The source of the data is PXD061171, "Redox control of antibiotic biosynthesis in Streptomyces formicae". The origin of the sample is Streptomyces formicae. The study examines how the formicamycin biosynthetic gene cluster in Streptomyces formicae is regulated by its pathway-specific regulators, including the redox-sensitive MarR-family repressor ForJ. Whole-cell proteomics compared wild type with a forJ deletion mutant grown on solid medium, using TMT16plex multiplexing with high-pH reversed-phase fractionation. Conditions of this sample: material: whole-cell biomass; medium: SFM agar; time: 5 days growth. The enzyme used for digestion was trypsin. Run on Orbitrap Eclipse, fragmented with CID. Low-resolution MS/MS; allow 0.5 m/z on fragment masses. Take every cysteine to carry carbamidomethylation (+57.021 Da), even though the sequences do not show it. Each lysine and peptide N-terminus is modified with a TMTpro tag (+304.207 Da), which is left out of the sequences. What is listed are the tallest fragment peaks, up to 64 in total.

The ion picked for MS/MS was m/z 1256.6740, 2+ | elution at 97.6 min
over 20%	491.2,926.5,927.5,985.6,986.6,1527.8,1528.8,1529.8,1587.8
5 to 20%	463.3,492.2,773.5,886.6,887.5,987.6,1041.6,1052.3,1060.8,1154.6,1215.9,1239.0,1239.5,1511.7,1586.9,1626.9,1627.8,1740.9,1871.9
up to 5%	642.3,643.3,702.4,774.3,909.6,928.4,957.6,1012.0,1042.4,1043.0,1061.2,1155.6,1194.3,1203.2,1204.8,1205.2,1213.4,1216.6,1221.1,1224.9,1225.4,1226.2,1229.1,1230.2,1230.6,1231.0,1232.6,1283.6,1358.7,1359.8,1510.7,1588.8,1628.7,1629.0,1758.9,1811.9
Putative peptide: WPNALVPFEIDGNLPNQQR
P(correct): 0.90
Competing matches: none
Mods: only the fixed ones
Elemental formula: C108[13C]7H175N29[15N]2O32
Monoisotopic mass: 2511.3195 Da
Mass error: +5.6 ppm
Explained intensity: 50%
Protein: Putative sialidase (KY5_7050c, A0A291QKH3)
Position in protein: 89-107
Species: Streptomyces formicae
Neutral mass: 2511.333 Da
Order not fixed by the main ion series: P2-N3, P7-F8, G12-R19
Peaks accounted for: 463.3 is a1 | 491.2 is b1 | 492.2 is b1 13C | 702.4 is b3 | 773.5 is b4 | 774.3 is b4 13C | 886.6 is b5 | 887.5 is b5 13C | 909.6 is y8-NH3 | 926.5 is y8 | 927.5 is y8 13C | 957.6 is a6 | 985.6 is b6 | 986.6 is b6 13C | 1041.6 is y9 | 1154.6 is y10 | 1155.6 is y10 13C | 1283.6 is y11 | 1358.7 is b9 | 1510.7 is y13-NH3 | 1527.8 is y13 | 1586.9 is b11 | 1740.9 is b13-NH3